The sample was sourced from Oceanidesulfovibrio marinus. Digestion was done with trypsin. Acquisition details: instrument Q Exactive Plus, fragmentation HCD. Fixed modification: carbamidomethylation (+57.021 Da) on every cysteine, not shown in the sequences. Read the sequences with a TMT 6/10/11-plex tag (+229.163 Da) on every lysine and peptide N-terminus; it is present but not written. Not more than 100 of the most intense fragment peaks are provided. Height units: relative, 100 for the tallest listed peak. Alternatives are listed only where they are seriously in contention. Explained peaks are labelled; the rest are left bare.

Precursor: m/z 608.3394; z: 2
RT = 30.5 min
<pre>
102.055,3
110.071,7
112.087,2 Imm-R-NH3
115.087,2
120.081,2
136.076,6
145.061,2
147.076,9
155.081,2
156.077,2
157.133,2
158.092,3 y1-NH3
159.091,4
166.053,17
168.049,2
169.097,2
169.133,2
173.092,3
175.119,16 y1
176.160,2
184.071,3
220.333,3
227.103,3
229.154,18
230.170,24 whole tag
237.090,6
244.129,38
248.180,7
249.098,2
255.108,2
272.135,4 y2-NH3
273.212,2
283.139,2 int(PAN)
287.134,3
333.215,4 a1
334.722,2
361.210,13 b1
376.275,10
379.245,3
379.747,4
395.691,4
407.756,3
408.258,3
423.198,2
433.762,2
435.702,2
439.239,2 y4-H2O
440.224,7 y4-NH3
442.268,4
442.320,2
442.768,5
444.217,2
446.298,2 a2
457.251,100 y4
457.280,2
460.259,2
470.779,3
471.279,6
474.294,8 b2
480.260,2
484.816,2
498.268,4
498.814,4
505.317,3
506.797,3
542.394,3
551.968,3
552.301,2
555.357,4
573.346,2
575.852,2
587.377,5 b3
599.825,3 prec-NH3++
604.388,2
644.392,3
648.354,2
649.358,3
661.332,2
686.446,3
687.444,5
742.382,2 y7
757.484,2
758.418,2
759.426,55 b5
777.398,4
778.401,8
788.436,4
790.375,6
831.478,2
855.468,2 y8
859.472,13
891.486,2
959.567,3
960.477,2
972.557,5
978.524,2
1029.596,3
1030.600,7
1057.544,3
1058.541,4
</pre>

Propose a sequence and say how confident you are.
MILGDPANR
Match confidence: very high, 99%

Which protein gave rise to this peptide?
Tetratricopeptide repeat protein (E8L03_09125, A0ABX6NGB3), residues 54 to 62; the same sequence is also encoded elsewhere (other genes: 1).

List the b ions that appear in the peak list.
b1, b2, b3 and b5.

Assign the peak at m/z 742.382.
The ion y7 gives the peak at m/z 742.382; it corresponds to the last 7 residues (LGDPANR), charge 1+.

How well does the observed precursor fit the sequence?
That is an error of -0.2 ppm, since the calculated m/z is 608.3395.